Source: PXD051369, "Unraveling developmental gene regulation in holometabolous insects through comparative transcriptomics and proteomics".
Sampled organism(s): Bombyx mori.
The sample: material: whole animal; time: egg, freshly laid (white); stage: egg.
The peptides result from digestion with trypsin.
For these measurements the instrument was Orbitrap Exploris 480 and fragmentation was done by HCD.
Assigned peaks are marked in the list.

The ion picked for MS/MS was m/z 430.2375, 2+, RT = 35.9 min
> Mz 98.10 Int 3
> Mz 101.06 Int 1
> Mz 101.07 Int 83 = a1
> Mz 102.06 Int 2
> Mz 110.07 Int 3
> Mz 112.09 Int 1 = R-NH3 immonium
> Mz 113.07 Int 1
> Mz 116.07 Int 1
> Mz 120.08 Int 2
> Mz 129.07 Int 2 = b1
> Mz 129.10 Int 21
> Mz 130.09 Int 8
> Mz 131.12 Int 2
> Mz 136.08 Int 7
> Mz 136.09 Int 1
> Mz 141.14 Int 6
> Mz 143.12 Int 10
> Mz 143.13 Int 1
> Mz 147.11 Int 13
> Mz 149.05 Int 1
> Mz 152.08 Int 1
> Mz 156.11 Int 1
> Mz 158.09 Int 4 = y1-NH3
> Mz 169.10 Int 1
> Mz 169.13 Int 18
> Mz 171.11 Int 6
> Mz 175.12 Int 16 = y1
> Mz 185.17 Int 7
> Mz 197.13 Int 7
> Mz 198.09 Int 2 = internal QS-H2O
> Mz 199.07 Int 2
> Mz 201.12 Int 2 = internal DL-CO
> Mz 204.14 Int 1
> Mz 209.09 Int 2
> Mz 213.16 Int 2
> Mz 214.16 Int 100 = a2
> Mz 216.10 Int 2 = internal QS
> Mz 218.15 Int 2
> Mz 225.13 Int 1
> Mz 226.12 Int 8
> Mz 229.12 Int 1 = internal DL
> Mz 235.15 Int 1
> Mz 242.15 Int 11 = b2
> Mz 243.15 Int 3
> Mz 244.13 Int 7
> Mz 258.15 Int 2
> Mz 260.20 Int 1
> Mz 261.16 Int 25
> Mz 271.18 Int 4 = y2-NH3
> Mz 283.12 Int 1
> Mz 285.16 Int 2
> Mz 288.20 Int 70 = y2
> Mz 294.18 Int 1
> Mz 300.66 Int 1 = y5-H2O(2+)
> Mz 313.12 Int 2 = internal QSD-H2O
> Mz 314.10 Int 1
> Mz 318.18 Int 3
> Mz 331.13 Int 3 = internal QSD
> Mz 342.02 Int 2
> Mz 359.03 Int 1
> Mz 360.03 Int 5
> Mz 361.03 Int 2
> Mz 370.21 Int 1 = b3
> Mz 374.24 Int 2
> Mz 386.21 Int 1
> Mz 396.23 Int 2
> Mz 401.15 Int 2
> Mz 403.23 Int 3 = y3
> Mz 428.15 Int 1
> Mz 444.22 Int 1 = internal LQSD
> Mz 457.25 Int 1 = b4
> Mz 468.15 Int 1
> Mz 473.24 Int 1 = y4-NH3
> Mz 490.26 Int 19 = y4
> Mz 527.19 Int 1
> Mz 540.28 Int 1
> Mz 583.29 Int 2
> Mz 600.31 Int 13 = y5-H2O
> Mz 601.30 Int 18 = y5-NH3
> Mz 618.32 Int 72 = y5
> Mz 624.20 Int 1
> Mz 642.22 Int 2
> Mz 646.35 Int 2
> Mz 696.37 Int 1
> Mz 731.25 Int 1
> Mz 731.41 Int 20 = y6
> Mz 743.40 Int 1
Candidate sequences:
1. (cam)-ALQSDLR	85%
Modifications: carbamidomethylation on the N-terminus | Chemical formula: C35H62N12O13 | Monoisotopic mass: 858.4559 Da | Precursor mass error: +5.2 ppm | Bond coverage: 6 of 6 | Taxon: Bombyx mori | Observed mass: 858.460 Da